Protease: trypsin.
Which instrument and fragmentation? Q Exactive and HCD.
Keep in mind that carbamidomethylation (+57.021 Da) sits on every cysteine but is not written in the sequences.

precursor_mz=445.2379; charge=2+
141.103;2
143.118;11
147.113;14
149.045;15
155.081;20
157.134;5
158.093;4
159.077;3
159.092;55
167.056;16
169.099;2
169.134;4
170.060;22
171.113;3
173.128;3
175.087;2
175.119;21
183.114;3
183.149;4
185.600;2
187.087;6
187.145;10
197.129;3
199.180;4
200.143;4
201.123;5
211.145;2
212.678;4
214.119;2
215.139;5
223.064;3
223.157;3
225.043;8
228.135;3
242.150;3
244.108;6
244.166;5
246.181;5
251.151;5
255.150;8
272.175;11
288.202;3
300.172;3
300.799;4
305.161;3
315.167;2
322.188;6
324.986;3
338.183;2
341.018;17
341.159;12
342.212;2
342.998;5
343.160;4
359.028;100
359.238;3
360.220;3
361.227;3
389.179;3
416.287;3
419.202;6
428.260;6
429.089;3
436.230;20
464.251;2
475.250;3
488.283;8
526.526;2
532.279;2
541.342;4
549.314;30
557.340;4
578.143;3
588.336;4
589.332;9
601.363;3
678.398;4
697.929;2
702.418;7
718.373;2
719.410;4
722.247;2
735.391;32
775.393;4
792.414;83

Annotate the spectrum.
155.081 → b(2)
158.093 → y(1)-NH3
159.092 → Imm-W
175.119 → y(1)
228.135 → int IN
244.108 → int GW
272.175 → int WI-CO
300.172 → int WI
305.161 → y(2)-NH3
322.188 → y(2)
341.159 → b(3)
419.202 → y(3)-NH3
436.230 → y(3)
549.314 → y(4)
718.373 → y(5)-NH3
735.391 → y(5)
775.393 → y(6)-NH3
792.414 → y(6)

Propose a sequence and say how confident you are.
1) PGWINFR (prob. 99%)

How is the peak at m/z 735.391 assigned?
Peak at m/z 735.391, assigned y(5): the last 5 residues (WINFR), charge 1+.